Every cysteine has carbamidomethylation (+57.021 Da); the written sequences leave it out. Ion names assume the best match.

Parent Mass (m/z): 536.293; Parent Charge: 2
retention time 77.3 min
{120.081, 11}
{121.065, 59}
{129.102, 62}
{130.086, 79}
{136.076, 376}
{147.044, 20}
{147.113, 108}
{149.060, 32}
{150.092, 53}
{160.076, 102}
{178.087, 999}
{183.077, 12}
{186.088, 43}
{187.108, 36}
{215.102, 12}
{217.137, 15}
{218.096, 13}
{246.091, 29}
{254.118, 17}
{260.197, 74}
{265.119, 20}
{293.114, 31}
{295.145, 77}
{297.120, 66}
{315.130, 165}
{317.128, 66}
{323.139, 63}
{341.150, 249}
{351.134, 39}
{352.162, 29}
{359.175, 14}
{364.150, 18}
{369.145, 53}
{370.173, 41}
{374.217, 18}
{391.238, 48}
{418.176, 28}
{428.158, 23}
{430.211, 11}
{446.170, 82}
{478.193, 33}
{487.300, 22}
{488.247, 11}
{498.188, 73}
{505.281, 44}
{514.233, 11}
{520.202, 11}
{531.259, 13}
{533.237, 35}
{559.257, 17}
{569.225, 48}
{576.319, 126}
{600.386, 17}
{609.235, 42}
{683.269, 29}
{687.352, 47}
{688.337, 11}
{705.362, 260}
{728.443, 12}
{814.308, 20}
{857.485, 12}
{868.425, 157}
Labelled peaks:
374.217	y4
487.300	y5 +I
600.386	y6 +L
728.443	y7 +Q
857.485	y8 +E
215.102	b2 +DV
187.108	a2
Peptide: DVEQLIAAGR
Estimated confidence: 0.85
Calculated mass: 1070.5720 Da
Explained intensity: 3%
Bond coverage: 5 of 9
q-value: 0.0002
Neutral mass: 1070.571 Da

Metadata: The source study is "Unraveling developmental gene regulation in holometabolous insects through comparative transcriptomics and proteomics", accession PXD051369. Organism(s): Bombyx mori. Conditions of this sample: material: whole animal; time: egg, freshly laid (white); stage: egg. Protease used: trypsin. The peptide ions were fragmented by HCD; the mass spectrometer was Orbitrap Exploris 480.